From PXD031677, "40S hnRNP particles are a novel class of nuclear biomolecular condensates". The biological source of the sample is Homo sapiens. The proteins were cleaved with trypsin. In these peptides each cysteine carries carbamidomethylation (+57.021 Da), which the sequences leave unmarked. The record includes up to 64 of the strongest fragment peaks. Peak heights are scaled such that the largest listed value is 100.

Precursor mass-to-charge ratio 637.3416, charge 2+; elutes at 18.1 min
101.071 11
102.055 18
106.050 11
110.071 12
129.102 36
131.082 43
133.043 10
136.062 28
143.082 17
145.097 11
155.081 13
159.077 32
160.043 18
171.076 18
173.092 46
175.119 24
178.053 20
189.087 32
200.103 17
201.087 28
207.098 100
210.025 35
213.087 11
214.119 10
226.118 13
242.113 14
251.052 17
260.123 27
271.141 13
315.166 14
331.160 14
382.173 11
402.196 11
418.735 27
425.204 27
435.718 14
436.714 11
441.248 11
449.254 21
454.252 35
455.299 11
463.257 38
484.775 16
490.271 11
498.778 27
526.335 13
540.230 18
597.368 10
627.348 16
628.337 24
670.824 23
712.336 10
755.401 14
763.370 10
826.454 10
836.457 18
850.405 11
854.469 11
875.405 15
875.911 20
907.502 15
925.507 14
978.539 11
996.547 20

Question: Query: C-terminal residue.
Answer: Serine (S).

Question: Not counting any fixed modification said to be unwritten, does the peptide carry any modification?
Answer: None to report.

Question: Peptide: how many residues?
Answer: It contains 14 residues.

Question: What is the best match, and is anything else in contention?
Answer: EAAQKVGAVAAATS
Posterior probability: 99%
Runners-up: none

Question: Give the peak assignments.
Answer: 207.098 is y2; 173.092 is a2; 463.257 is b10(2+); 454.252 is b10-H2O(2+); 189.087 is y2-H2O; 201.087 is b2; 260.123 is y3-H2O; 418.735 is b9-H2O(2+); 498.778 is b11(2+); 628.337 is prec-H2O(2+); 996.547 is b11; 102.055 is a1; 836.457 is b9-H2O; 143.082 is internal AA; 200.103 is internal AQ; 627.348 is b6; 907.502 is b10-H2O; 925.507 is b10; 315.166 is internal AAAT; 331.160 is y4-H2O; 755.401 is b8; 271.141 is internal AAQ; 101.071 is Imm-Q; 490.271 is b11-NH3(2+); 106.050 is y1; 382.173 is b4-H2O; 402.196 is y5-H2O; 978.539 is b11-H2O; 854.469 is b9; 214.119 is internal AAA

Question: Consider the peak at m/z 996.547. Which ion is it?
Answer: Ion: b11. m/z: 996.547. Corresponds to the first 11 residues (EAAQKVGAVAA), charge 1+.